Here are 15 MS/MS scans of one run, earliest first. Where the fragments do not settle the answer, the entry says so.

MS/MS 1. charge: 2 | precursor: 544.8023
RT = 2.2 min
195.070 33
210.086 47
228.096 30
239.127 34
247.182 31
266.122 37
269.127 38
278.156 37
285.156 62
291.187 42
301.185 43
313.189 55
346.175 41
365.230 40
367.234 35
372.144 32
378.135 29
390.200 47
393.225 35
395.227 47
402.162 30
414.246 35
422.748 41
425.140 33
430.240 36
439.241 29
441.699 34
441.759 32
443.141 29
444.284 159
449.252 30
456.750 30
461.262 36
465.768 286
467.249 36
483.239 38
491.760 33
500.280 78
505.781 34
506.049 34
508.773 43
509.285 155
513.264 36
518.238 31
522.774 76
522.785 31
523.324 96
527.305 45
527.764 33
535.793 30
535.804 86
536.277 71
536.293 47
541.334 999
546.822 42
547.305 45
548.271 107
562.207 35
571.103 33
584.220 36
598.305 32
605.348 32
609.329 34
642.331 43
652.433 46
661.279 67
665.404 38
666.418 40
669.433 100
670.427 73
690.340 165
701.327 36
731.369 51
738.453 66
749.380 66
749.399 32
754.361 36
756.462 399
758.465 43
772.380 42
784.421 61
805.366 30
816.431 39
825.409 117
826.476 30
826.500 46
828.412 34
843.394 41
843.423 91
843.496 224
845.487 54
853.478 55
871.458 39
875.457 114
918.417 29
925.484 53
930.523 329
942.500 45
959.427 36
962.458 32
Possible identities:
1. ASSSSKPPTVK, probability 0.99
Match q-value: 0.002
Marked peaks: 228.096 is b3-18; 266.122 is b6-17(2+); 313.189 is internal-SKP; 390.200 is internal-SSSK; 402.162 is b5-18; 444.284 is y4; 465.768 is y9(2+); 500.280 is y10-18(2+); 509.285 is y10(2+); 523.324 is y5-18; 535.793 is parent-18(2+); 536.293 is parent-17(2+); 541.334 is y5; 548.271 is b6; 669.433 is y6; 738.453 is y7-18; 756.462 is y7; 825.409 is b9-18; 826.476 is y8-17; 843.423 is b9; 843.496 is y8; 930.523 is y9; 942.500 is b10

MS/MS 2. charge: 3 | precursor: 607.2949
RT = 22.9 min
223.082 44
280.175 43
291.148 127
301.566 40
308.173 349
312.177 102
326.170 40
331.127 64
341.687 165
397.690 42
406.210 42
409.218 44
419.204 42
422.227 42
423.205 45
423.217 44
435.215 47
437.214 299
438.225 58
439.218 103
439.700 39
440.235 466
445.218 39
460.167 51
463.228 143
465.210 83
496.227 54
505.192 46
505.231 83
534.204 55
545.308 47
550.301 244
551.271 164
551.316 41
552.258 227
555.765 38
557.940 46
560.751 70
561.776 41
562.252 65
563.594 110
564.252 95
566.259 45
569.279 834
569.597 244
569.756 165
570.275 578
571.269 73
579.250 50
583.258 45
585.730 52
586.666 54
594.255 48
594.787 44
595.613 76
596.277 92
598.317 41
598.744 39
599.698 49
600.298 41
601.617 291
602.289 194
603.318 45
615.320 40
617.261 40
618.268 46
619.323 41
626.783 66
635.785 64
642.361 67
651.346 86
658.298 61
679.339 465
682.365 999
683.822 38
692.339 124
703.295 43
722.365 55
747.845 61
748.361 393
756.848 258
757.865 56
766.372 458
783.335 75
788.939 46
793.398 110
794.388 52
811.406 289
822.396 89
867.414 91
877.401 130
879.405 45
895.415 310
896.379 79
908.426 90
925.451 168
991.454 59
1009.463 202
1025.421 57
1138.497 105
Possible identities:
1. IH(+57.02)ELESENELEQHR, probability 0.45
2. (+57.02)-IHELESENELEQHR, probability 0.30
3. none of these, probability 0.25
Localization is not certain.
Marked peaks (first sequence): 280.175 is a2; 308.173 is b2; 312.177 is y2; 331.127 is internal-SEN; 341.687 is y5(2+); 397.690 is y6-17(2+); 406.210 is y6(2+); 409.218 is a3; 419.204 is b3-18; 422.227 is y3-18; 423.205 is y3-17; 437.214 is b3; 440.235 is y3; 460.167 is internal-ESEN; 463.228 is y7(2+); 496.227 is b8-18(2+); 505.231 is b8(2+); 550.301 is b4; 551.271 is y4-18; 552.258 is y4-17; 560.751 is b9-18(2+); 562.252 is y9-18(2+); 566.259 is internal-H(+57.02)ELE; 569.279 is y4; 569.597 is y13(3+); 569.756 is b9(2+); 571.269 is y9(2+); 601.617 is parent-17(3+); 626.783 is y10-18(2+); 635.785 is y10(2+); 651.346 is a5; 679.339 is b5; 682.365 is y5; 683.822 is y11-17(2+); 692.339 is y11(2+); 747.845 is y12-18(2+); 748.361 is b6-18; 756.848 is y12(2+); 766.372 is b6; 793.398 is y6-18; 794.388 is y6-17; 811.406 is y6; 877.401 is b7-18; 895.415 is b7; 908.426 is y7-17; 925.451 is y7; 991.454 is b8-18; 1009.463 is b8; 1138.497 is b9

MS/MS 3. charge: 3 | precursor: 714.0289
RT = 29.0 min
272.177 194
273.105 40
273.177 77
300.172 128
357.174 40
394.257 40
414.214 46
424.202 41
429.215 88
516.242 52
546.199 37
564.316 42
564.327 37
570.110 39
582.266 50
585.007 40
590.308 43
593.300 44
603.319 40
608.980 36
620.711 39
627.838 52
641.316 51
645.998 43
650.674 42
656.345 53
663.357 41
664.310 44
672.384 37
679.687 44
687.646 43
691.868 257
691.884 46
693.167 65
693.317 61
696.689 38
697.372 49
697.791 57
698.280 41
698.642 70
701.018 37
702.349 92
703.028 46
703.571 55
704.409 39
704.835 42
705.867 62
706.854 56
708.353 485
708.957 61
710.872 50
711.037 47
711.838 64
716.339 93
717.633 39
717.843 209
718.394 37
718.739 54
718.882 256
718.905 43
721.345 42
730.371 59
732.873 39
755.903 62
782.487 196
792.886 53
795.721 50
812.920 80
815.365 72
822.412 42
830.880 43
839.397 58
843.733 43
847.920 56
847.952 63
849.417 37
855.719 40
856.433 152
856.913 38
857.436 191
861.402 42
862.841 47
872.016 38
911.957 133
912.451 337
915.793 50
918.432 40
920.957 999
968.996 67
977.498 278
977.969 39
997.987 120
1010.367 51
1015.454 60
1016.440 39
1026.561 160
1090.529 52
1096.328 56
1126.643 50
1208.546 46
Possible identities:
1. WLESNQGAEVDELKD(+14.02)HKK, probability 0.65
2. WLESNQGAEVDELK(+14.02)DHKK, probability 0.15
3. WLESNQGAEVDELKDHK(+14.02)K, probability 0.05
4. none of these, probability 0.15
Localization is not certain.
Marked peaks (first sequence): 272.177 is a2; 300.172 is b2; 357.174 is internal-GAEV; 394.257 is y3-18; 429.215 is b3; 516.242 is b4; 627.838 is y10(2+); 663.357 is y11(2+); 691.868 is y12(2+); 708.353 is parent-17(3+); 755.903 is y13(2+); 782.487 is y6; 812.920 is y14(2+); 815.365 is b7; 847.920 is y15-17(2+); 856.433 is y15(2+); 911.957 is y16-18(2+); 912.451 is y16-17(2+); 920.957 is y16(2+); 968.996 is y17-17(2+); 977.498 is y17(2+); 1015.454 is b9; 1026.561 is y8

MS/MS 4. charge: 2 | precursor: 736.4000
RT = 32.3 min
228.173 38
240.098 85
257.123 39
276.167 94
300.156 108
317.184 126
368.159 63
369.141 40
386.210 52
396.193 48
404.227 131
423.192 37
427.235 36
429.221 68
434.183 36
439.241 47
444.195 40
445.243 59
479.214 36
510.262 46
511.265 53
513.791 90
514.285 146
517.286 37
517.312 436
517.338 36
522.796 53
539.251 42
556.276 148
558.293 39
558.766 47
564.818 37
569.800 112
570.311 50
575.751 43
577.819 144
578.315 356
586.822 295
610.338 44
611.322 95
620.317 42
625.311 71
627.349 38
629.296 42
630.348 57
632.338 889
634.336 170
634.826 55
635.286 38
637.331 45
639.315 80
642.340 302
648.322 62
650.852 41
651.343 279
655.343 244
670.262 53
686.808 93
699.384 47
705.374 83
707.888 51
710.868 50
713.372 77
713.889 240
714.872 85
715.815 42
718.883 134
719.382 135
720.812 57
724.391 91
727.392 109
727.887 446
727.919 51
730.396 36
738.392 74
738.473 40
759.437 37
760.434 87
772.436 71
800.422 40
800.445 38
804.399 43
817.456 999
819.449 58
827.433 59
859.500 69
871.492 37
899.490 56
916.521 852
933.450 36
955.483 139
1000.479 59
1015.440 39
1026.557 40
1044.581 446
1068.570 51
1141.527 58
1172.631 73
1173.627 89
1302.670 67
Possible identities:
1. GLEQQVK(+57.02)DLQTR, probability 0.75
2. none of these, probability 0.25
Marked peaks: 257.123 is internal-QQ; 276.167 is y2; 300.156 is b3; 386.210 is y3-18; 404.227 is y3; 513.791 is y8-18(2+); 514.285 is y8-17(2+); 517.312 is y4; 522.796 is y8(2+); 539.251 is b5-17; 556.276 is b5; 577.819 is y9-18(2+); 578.315 is y9-17(2+); 586.822 is y9(2+); 627.349 is a6; 632.338 is y5; 637.331 is b6-18; 642.340 is y10-18(2+); 651.343 is y10(2+); 655.343 is b6; 699.384 is y11-17(2+); 707.888 is y11(2+); 727.392 is parent-18(2+); 727.887 is parent-17(2+); 800.422 is y6-17; 817.456 is y6; 899.490 is y7-17; 916.521 is y7; 955.483 is b8; 1044.581 is y8; 1068.570 is b9; 1172.631 is y9; 1173.627 is y9 M+1

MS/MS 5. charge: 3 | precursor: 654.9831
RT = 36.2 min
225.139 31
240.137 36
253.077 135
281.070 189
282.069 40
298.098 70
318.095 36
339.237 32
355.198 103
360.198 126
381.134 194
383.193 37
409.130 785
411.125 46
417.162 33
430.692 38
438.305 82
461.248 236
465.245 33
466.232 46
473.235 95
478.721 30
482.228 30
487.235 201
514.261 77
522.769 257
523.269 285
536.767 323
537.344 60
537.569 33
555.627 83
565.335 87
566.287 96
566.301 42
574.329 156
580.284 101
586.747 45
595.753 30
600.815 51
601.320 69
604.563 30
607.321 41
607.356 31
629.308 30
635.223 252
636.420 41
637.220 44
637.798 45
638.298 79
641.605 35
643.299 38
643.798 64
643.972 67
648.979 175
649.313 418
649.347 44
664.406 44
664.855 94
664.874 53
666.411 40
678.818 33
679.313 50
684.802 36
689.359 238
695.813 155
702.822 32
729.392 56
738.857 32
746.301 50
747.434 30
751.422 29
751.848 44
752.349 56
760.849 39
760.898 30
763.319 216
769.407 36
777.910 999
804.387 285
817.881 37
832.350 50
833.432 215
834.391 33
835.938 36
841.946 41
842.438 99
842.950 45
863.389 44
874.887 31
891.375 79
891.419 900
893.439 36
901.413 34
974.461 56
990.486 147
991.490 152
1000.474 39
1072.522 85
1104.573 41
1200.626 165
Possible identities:
1. C(+39.99)HQPEKPLVSDDLTGQR, probability 0.75
2. none of these, probability 0.25
Marked peaks: 253.077 is a2; 281.070 is b2; 318.095 is internal-SDD; 339.237 is internal-KPL; 355.198 is internal-PEK; 360.198 is y3; 381.134 is a3; 409.130 is b3; 417.162 is internal-VSDD; 430.692 is b7(2+); 438.305 is internal-KPLV; 461.248 is y4; 478.721 is b8-17(2+); 487.235 is b8(2+); 536.767 is b9(2+); 565.335 is internal-PEKPL; 574.329 is y5; 580.284 is b10(2+); 600.815 is y11(2+); 601.320 is y11(2+) M+1; 635.223 is b5; 637.798 is b11(2+); 648.979 is parent-18(3+); 649.313 is parent-17(3+); 664.406 is internal-PEKPLV; 664.855 is y12(2+); 689.359 is y6; 729.392 is y13(2+); 746.301 is b6-17; 751.848 is b13(2+); 752.349 is b13(2+) M+1; 763.319 is b6; 769.407 is y14-17(2+); 777.910 is y14(2+); 804.387 is y7; 833.432 is y15-17(2+); 841.946 is y15(2+); 891.419 is y8; 990.486 is y9; 991.490 is y9 M+1; 1072.522 is b9; 1200.626 is y11

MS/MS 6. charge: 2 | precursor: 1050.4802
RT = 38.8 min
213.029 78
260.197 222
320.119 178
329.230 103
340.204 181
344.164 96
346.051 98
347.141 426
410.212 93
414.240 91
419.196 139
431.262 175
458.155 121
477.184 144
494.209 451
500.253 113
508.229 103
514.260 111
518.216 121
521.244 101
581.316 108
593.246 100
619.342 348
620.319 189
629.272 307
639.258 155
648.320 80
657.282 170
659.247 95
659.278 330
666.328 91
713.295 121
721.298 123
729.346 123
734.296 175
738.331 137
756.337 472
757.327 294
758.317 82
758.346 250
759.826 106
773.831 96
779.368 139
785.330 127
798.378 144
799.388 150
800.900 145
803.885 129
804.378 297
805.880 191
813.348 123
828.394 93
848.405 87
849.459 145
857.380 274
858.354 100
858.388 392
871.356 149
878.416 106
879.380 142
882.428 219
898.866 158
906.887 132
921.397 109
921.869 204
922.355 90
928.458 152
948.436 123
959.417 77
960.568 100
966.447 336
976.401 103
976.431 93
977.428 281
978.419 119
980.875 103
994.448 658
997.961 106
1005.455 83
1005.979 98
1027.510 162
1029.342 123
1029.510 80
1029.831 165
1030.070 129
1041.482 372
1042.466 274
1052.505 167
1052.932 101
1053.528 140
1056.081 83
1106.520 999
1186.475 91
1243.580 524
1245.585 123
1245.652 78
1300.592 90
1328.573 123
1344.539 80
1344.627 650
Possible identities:
1. SC(+57.02)VFYVTHPE(+14.02)SC(+57.02)STGNIK, probability 0.85
2. none of these, probability 0.15
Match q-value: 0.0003
Marked peaks: 260.197 is y2; 347.141 is b3; 410.212 is internal-VFY; 414.240 is y4-17; 431.262 is y4; 494.209 is b4; 619.342 is y6; 639.258 is b5-18; 657.282 is b5; 738.331 is b6-18; 756.337 is b6; 779.368 is y7; 803.885 is y14(2+); 848.405 is y8-18; 857.380 is b7; 966.447 is a8; 976.431 is b8-18; 977.428 is b17(2+); 994.448 is b8; 997.961 is y17-18(2+); 1041.482 is parent-18(2+); 1106.520 is y10; 1243.580 is y11; 1344.627 is y12

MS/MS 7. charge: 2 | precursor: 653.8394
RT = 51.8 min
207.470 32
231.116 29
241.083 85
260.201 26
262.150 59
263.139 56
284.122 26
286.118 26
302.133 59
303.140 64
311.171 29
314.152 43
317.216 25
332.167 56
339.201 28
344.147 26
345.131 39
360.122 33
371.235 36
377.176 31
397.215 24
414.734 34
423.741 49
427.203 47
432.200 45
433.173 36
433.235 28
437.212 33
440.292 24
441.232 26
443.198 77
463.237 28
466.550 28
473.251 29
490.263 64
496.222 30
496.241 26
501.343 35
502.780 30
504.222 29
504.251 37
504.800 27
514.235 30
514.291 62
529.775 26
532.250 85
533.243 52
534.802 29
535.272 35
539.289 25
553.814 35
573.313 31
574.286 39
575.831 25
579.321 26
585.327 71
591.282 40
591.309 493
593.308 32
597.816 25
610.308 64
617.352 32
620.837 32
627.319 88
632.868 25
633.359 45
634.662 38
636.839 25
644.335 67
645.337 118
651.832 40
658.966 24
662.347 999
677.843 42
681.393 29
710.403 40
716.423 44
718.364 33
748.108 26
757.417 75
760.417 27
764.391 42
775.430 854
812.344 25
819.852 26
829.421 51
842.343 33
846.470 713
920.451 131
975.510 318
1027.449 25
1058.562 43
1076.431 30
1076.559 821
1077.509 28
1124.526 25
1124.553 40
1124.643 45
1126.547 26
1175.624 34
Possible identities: none found

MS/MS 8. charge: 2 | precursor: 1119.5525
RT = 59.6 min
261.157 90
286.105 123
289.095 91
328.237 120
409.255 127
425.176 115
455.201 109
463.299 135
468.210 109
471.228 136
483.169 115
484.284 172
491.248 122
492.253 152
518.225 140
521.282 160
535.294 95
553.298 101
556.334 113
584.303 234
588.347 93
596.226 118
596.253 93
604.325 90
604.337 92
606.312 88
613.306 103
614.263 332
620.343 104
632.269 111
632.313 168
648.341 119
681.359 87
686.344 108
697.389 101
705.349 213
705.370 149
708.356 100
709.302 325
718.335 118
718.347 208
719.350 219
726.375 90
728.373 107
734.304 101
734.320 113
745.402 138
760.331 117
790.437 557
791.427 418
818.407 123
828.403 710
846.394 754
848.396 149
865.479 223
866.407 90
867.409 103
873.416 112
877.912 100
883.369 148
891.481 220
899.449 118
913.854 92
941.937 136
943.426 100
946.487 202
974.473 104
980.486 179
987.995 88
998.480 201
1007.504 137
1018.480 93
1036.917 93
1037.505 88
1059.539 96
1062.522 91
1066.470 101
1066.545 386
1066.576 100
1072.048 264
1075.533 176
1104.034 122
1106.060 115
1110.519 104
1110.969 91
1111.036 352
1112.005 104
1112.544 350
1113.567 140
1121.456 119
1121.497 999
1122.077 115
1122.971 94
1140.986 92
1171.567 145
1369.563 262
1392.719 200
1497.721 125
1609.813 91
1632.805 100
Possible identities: no peptide assigned

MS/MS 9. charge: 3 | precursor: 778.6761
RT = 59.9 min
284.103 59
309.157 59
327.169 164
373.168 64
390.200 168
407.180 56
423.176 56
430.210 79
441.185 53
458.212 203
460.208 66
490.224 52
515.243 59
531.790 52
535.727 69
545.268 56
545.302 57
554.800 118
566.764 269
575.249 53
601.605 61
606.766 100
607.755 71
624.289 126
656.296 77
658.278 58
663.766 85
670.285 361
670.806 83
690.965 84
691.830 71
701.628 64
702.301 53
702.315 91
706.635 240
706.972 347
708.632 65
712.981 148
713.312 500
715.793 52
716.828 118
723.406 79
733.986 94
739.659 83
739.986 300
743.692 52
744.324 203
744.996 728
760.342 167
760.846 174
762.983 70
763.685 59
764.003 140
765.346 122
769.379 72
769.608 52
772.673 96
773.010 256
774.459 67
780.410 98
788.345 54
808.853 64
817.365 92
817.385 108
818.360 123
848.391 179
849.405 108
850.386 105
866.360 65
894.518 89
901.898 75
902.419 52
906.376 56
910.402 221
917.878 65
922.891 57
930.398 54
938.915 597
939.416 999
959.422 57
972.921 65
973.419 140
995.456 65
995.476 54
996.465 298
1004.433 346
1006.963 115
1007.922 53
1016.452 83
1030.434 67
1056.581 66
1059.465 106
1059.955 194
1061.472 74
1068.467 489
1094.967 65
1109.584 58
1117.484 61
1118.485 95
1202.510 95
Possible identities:
1. TPQMGWNSWNHFGC(+71.04)NINEK, probability 0.70
2. none of these, probability 0.30
Marked peaks: 309.157 is b3-18; 327.169 is b3; 373.168 is y3-17; 390.200 is y3; 430.210 is a4; 441.185 is b4-17; 458.212 is b4; 566.764 is y9(2+); 670.285 is b11(2+); 716.828 is y11(2+); 744.996 is y18(3+); 760.342 is y12(2+); 760.846 is y12(2+) M+1; 772.673 is parent-18(3+); 773.010 is parent-17(3+); 808.853 is y13-17(2+); 817.365 is y13(2+); 848.391 is y7; 901.898 is y14-17(2+); 910.402 is y14(2+); 930.398 is y15-17(2+); 938.915 is y15(2+); 939.416 is y15(2+) M+1; 972.921 is b16(2+); 973.419 is b16(2+) M+1; 995.456 is y8; 1004.433 is y16(2+); 1059.465 is y17-18(2+); 1059.955 is y17-17(2+); 1068.467 is y17(2+); 1202.510 is b10

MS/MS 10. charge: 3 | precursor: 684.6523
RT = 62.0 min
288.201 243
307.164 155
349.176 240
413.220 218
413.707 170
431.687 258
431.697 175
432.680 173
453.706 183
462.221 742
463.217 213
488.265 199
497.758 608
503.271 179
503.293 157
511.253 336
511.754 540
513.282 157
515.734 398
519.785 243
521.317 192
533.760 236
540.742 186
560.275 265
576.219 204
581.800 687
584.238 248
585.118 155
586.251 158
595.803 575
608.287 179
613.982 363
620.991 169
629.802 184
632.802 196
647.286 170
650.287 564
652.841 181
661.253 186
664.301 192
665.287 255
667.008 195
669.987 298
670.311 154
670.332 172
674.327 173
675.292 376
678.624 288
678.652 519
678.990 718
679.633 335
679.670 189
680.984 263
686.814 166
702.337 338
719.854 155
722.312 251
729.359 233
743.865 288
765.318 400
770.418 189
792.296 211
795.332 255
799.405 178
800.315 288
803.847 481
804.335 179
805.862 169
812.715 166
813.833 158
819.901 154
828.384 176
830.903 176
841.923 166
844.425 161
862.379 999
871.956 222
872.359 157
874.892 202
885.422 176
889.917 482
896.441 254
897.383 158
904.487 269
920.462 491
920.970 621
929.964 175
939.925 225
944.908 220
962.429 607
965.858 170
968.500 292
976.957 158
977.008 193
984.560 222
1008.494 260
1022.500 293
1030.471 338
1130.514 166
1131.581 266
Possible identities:
1. KGFIGPGIDVPAPDMGTGER + a calcium ion in place of two protons (+37.947 Da) (site open), probability 0.90
Marked peaks: 431.687 is y8(2+); 453.706 is b9-17(2+); 462.221 is b9(2+); 503.293 is b5; 511.754 is b10(2+); 515.734 is y10(2+); 560.275 is b11(2+); 595.803 is b12(2+); 650.287 is y6; 678.652 is parent-18(3+); 678.990 is parent-17(3+); 765.318 is y7; 795.332 is y16-17(2+); 803.847 is y16(2+); 862.379 is y8; 874.892 is b18(2+); 962.429 is y19(2+); 1022.500 is b10; 1030.471 is y10

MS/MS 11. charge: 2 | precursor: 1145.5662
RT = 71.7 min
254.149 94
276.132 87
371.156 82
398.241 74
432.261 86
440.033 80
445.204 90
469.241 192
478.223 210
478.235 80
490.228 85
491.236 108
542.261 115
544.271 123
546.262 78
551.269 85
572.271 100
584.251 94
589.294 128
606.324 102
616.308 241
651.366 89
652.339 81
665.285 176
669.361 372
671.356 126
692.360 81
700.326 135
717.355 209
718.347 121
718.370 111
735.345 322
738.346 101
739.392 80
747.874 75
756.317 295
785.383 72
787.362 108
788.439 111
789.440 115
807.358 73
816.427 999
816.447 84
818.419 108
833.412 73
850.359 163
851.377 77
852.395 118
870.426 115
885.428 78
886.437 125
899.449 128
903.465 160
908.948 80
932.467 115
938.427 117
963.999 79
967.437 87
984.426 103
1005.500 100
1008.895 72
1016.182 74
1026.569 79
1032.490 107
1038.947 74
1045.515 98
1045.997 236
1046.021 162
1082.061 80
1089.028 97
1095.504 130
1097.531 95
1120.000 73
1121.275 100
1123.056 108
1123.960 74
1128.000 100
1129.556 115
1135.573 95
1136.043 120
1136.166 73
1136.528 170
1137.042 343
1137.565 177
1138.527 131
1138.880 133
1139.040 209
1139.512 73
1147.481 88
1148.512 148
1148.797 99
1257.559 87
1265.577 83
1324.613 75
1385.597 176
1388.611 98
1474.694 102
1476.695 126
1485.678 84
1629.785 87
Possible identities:
1. LSPENKFPIWLDDGC(+71.04)EVTR, probability 0.35
2. none of these, probability 0.65
Marked peaks: 469.241 is internal-PENK; 652.339 is b6-17; 669.361 is b6; 735.345 is y6; 788.439 is a7; 816.427 is b7; 850.359 is y7; 885.428 is b15-17(2+); 932.467 is y15(2+); 1026.569 is b9; 1045.515 is y17(2+); 1046.021 is y17(2+) M+1; 1089.028 is y18(2+); 1137.042 is parent-17(2+); 1474.694 is y12

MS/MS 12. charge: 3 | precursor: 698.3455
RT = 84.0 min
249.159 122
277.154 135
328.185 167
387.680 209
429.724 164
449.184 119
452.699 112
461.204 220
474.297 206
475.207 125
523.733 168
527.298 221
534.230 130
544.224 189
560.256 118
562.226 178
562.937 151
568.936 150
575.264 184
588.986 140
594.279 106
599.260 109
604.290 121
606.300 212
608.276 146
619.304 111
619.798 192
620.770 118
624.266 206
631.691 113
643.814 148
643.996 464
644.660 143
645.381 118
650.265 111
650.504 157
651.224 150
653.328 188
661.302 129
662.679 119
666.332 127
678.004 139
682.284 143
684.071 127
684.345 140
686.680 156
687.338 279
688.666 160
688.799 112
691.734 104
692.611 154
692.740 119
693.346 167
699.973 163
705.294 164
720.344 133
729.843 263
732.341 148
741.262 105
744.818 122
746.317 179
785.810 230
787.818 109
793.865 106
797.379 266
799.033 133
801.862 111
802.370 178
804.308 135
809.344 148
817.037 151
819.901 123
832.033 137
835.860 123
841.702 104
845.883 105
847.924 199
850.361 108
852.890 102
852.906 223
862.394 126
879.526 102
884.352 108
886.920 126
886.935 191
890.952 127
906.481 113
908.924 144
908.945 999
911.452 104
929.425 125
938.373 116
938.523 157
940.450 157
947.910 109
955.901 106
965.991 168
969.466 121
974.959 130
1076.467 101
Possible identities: unidentified

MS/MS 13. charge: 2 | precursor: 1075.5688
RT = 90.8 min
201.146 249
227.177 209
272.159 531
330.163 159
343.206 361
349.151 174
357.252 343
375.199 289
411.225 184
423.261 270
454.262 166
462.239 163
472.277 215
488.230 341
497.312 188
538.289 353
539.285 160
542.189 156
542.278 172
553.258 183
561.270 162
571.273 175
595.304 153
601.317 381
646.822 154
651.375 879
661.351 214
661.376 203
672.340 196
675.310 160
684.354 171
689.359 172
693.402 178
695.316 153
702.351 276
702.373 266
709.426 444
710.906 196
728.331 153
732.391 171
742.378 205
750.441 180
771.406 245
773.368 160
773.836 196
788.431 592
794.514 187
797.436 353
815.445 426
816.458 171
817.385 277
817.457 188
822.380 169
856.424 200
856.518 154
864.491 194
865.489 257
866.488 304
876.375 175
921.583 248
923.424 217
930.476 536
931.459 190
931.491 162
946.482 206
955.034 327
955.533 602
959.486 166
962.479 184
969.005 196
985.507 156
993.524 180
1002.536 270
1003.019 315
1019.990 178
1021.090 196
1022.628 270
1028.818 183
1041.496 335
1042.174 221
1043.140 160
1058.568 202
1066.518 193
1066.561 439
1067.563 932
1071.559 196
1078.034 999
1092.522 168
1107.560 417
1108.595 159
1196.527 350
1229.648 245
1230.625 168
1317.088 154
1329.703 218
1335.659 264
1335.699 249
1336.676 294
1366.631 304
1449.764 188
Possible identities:
1. LTGLSETLDINENVLDYIK, probability 0.99
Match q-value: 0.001
Marked peaks: 272.159 is b3; 423.261 is y3; 454.262 is b5-18; 472.277 is b5; 538.289 is y4; 601.317 is b6; 651.375 is y5; 684.354 is b7-18; 702.373 is b7; 750.441 is y6; 797.436 is b8-18; 815.445 is b8; 864.491 is y7; 930.476 is b9; 931.491 is y16-17(2+); 959.486 is y17-18(2+); 993.524 is y8; 1066.561 is parent-18(2+); 1107.560 is y9; 1335.699 is y11

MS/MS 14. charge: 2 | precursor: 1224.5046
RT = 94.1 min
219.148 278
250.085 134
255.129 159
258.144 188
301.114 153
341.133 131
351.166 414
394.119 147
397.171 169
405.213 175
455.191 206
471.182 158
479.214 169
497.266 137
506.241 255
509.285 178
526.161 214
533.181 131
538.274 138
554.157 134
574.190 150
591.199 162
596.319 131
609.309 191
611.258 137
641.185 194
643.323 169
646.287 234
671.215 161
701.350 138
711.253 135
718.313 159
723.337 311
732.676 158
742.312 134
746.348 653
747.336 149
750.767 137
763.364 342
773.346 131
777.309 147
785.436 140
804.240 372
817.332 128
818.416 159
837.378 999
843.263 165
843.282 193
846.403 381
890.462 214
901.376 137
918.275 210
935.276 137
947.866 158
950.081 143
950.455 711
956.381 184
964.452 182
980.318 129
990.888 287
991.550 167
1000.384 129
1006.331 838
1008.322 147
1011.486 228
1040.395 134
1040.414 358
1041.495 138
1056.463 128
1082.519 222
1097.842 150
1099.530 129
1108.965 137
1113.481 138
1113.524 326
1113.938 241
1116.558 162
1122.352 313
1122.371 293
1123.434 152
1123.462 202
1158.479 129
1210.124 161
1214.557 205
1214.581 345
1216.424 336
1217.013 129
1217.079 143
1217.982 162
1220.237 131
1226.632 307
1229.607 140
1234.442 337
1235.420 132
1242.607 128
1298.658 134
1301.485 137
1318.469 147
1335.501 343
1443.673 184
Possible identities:
1. YSC(+57.02)YDDMADLTYLNDASVFAN, probability 0.99
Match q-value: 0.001
Marked peaks: 258.144 is internal-ASV; 301.114 is internal-NDA; 351.166 is y3; 405.213 is internal-ASVF; 526.161 is internal-SC(+57.02)YD; 554.157 is internal-C(+57.02)YDD; 574.190 is b4; 671.215 is b5-18; 723.337 is y7; 804.240 is b6; 837.378 is y8; 935.276 is b7; 950.455 is y9; 1006.331 is b8; 1113.524 is y10; 1214.581 is y11; 1216.424 is b10-18; 1234.442 is b10; 1335.501 is b11

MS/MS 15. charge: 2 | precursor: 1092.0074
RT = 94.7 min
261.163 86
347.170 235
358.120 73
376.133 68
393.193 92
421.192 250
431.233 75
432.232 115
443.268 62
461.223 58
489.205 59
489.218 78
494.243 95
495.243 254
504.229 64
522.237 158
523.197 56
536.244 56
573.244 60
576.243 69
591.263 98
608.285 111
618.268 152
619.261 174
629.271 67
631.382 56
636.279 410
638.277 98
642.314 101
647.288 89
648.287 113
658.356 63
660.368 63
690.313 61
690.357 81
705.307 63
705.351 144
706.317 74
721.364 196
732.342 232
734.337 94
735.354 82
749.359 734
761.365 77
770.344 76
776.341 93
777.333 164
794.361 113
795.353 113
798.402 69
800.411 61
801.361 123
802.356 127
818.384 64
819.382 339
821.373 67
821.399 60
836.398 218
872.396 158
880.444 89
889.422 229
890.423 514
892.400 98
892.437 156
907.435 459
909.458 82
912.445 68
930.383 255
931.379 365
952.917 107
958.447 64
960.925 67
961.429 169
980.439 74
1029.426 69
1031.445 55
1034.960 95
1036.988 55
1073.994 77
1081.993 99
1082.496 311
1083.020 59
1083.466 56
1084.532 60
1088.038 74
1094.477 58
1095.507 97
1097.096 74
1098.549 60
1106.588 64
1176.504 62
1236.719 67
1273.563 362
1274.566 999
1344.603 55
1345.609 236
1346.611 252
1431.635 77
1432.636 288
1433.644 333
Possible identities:
1. IFC(+57.02)TNLSAPFIC(+57.02)EYFGDK at M+1, probability 0.99
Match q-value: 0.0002
Marked peaks: 261.163 is b2; 393.193 is a3; 421.192 is b3; 494.243 is a4; 504.229 is b4-18; 522.237 is b4; 523.197 is internal-FC(+57.02)TN; 608.285 is a5; 618.268 is b5-18; 619.261 is b5-17; 636.279 is b5; 647.288 is internal-PFIC(+57.02)E; 648.287 is internal-PFIC(+57.02)E M+1; 732.342 is b6-17; 749.359 is b6; 818.384 is b7-18; 819.382 is b7-17; 836.398 is b7; 872.396 is y15-18(2+); 889.422 is b8-18; 890.423 is b8-18 M+1; 907.435 is b8; 952.917 is y16-17(2+); 961.429 is y16(2+); 1031.445 is y8; 1034.960 is y17(2+); 1082.496 is parent-18(2+); 1346.611 is y11; 1433.644 is y12

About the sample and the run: Organism: Adineta vaga. Sample conditions: material: whole animal soluble protein extract. Proteins were subjected to digestion with trypsin. For these measurements the instrument was timsTOF Pro.